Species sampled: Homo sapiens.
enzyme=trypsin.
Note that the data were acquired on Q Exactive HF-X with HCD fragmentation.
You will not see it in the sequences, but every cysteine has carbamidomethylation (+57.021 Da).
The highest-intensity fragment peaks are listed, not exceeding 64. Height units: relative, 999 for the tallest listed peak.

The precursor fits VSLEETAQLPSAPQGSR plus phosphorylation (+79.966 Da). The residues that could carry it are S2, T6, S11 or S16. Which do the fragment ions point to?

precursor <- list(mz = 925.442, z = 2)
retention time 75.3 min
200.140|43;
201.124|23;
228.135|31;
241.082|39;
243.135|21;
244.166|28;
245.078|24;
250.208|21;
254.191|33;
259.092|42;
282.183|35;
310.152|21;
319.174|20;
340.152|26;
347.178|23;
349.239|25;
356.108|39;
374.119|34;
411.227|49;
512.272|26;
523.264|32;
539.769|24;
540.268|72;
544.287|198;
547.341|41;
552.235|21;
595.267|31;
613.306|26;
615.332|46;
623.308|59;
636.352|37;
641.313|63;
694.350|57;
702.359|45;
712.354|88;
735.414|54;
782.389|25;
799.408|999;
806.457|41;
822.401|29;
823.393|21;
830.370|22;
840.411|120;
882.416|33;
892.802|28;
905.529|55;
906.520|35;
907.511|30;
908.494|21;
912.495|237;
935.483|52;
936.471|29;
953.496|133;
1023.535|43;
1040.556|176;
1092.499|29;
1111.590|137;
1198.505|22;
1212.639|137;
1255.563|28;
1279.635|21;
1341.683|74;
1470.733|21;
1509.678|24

The evidence from y12 at 1212.639, y13 at 1341.683 and y14 at 1470.733 fits S2 and not T6. The observation of y8 at 799.408, y9 at 912.495 and y10 at 1040.556 is consistent with S2 and inconsistent with S11. Placement on S2 fits y5 at 544.287, y8 at 799.408 and y9 at 912.495; placement on S16 does not. Assigned site S2: VS[Phospho]LEETAQLPSAPQGSR.

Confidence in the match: 0.99
Assignments:
y3 319.17
y5 544.29
y7 702.36
y8 799.41
y9 912.50
y10 1040.56
y11 1111.59
y12 1212.64
y13 1341.68
y14 1470.73
y8-NH3 782.39
y10-NH3 1023.54
y10-NH3^2+ 512.27
b3-H3PO4 282.18
b4-H3PO4 411.23
b5-H3PO4 540.27
b6-H3PO4 641.31
b7-H3PO4 712.35
b8-H3PO4 840.41
b9-H3PO4 953.50
int. EE-H2O 241.08
int. LE 243.14
int. EE 259.09